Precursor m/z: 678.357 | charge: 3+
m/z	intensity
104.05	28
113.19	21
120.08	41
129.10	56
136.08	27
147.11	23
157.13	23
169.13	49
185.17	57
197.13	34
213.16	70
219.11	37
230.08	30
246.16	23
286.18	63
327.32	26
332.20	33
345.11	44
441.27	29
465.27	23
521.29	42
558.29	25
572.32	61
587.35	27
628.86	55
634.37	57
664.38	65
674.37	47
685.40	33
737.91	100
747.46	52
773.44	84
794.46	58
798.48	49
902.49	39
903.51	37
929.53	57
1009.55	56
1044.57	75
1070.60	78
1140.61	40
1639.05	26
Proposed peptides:
1. GGDDTLFALVDGVVSFHRK (confident)
Matched intensity: 60% | Stretches of unproven order: G1-D3, G12-V13, F16-R18
Ions assigned: {"737.91": "y13++", "773.44": "y6", "1044.57": "y9", "213.16": "internal-LV", "664.38": "y12++", "286.18": "internal-VVS", "572.32": "y10++", "794.46": "y14++", "185.17": "internal-LV-CO", "929.53": "y8", "129.10": "y1-H2O", "628.86": "y11++", "674.37": "y5", "345.11": "b4", "120.08": "Imm-F", "902.49": "y16++", "219.11": "internal-FA", "332.20": "internal-LFA", "230.08": "b3", "587.35": "y4", "147.11": "y1", "465.27": "y8++"}

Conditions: Sampled organism(s): Desulfofundulus sp. TPOSR. Sample details: strain: TPOSR (DSM 110707); genome: GCF_011393055.1; material: cells; treatment: lactate (20 mM) as electron donor; time: mid-exponential phase. The peptides come from proteins digested with trypsin. Acquired on Orbitrap Exploris 480 with HCD.